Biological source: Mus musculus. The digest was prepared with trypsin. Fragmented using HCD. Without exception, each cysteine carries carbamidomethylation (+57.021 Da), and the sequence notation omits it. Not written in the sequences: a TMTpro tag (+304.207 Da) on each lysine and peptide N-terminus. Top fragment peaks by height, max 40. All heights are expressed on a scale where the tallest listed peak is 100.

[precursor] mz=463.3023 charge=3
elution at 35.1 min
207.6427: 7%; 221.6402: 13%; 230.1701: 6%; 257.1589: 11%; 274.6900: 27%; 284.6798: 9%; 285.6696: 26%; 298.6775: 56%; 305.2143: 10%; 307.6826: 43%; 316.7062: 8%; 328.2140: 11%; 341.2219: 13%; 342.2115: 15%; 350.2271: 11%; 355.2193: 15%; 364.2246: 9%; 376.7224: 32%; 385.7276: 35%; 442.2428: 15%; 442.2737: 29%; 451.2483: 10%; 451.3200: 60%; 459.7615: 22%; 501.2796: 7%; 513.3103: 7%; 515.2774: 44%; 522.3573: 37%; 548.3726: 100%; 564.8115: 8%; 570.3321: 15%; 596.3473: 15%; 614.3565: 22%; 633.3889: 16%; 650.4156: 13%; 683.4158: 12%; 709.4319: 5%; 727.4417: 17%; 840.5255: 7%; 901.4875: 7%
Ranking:
#1 HATIIPK, 98%
Modifications: only the fixed ones | Monoisotopic mass: 1386.8844 Da | Precursor error: +0.5 ppm | Cleavages seen: 6 of 6 | Stretches of unproven order: none
Fragment assignments: b1(2+) 221.64, b2(2+) 257.16, y2(2+) 274.69, b3-18(2+) 298.68, intact tag 305.21, b3(2+) 307.68, b4-18(2+) 355.22, b4(2+) 364.22, b1 442.27, y1 451.32, b2 513.31, y2 548.37, b3-18 596.35, b3 614.36, b4-18 709.43, b4 727.44, b5 840.53